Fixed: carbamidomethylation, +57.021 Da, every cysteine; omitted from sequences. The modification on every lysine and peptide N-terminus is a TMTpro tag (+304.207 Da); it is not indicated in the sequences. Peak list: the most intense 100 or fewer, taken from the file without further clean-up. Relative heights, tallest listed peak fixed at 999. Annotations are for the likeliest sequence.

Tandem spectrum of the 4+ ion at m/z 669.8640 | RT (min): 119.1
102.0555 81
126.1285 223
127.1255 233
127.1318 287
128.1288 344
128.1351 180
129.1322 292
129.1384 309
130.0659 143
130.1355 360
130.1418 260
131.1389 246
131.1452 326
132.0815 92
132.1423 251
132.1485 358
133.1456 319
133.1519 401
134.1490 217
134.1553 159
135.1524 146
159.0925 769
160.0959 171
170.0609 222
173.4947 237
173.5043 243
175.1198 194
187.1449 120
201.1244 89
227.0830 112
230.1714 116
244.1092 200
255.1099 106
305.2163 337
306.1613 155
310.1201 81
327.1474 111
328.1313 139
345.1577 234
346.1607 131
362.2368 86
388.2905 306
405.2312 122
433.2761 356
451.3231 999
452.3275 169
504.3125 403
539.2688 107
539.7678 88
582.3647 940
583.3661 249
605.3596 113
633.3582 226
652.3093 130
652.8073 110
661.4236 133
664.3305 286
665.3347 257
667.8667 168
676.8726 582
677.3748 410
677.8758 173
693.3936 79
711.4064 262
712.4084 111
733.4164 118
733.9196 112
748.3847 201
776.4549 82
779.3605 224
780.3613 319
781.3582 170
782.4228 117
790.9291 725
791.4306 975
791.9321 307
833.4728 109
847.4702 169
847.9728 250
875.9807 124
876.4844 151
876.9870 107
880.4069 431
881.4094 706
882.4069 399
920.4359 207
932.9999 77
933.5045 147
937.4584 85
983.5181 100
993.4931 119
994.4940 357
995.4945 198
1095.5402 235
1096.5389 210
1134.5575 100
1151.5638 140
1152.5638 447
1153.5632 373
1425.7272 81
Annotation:
451.3231 y1
791.4306 b10²⁺ iso1
582.3647 y2
790.9291 b10²⁺
676.8726 b8²⁺
677.3748 b8²⁺ iso1
504.3125 b3
133.1519 tag reporter
130.1355 tag reporter
132.1485 tag reporter
433.2761 b2
128.1288 tag reporter
305.2163 tag ion
131.1452 tag reporter
133.1456 tag reporter
129.1384 tag reporter
791.9321 b10²⁺ iso2
129.1322 tag reporter
127.1318 tag reporter
711.4064 y3
130.1418 tag reporter
132.1423 tag reporter
847.9728 b11²⁺ iso1
583.3661 y2 iso1
131.1389 tag reporter
127.1255 tag reporter
633.3582 b4
126.1285 tag reporter
134.1490 tag reporter
920.4359 b7
748.3847 b5
128.1351 tag reporter
677.8758 b8²⁺ iso2
452.3275 y1 iso1
847.4702 b11²⁺
667.8667 b8-H2O²⁺
134.1553 tag reporter
876.4844 b12²⁺ iso1
933.5045 b13²⁺ iso1
135.1524 tag reporter
661.4236 internal DKL
875.9807 b12²⁺
733.4164 b9²⁺
782.4228 b10-NH3²⁺
605.3596 a4
733.9196 b9²⁺ iso1
712.4084 y3 iso1
876.9870 b12²⁺ iso2
983.5181 y6
362.2368 b1
776.4549 internal DKLD
102.0555 imm. E
693.3936 y3-H2O
932.9999 b13²⁺
Peptide: GAAEDGDKLDIGNTEMK
ID confidence: 0.99
Modified residues: only the fixed ones | Formula: C95[13C]21H193N23[15N]6O39S | Intensity explained: 60% | Species: Mus musculus | Precursor neutral mass: 2675.427 Da

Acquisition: This one is from Mus musculus. Protease for the digest: trypsin. For these measurements the instrument was Orbitrap Fusion and fragmentation was done by HCD.